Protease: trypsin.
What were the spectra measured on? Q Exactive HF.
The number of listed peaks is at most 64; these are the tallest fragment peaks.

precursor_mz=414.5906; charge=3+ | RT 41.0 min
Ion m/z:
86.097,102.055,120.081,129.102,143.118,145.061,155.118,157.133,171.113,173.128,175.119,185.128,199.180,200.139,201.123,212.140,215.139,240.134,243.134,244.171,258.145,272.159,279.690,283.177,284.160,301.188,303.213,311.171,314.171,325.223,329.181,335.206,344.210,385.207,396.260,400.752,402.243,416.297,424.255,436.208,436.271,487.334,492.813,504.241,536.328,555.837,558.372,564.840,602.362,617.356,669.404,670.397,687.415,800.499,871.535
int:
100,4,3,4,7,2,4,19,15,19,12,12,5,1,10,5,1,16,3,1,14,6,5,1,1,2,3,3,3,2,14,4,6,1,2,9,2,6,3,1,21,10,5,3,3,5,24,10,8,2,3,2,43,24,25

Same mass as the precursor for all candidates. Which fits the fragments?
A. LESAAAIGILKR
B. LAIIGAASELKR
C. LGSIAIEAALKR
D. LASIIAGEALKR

C (LGSIAIEAALKR). Compare the matched b and y ions: 5 for A, 5 for B, 18 for C and 8 for D.

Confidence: high, 99%
Annotated peaks:
86.097 → imm(L/I)
687.415 → y6
871.535 → y8
558.372 → y5
800.499 → y7
436.271 → y8^2+
157.133 → int IA-28
173.128 → int SI-28
240.134 → b3-18
171.113 → b2
258.145 → b3
329.181 → int GSIA
185.128 → int IA
175.119 → y1
487.334 → y4
564.840 → y11^2+
201.123 → int SI
400.752 → y7^2+
143.118 → a2
416.297 → y3
344.210 → y6^2+
272.159 → int SIA
555.837 → y11-18^2+
279.690 → y5^2+
492.813 → y9^2+
335.206 → y6-18^2+
102.055 → imm(E)
303.213 → y2
424.255 → b5-18
314.171 → int AIE
243.134 → int IE
536.328 → y10^2+
669.404 → y6-18
145.061 → int GS
215.139 → int IE-28
385.207 → int AIEA
200.139 → y3-17^2+
244.171 → y4^2+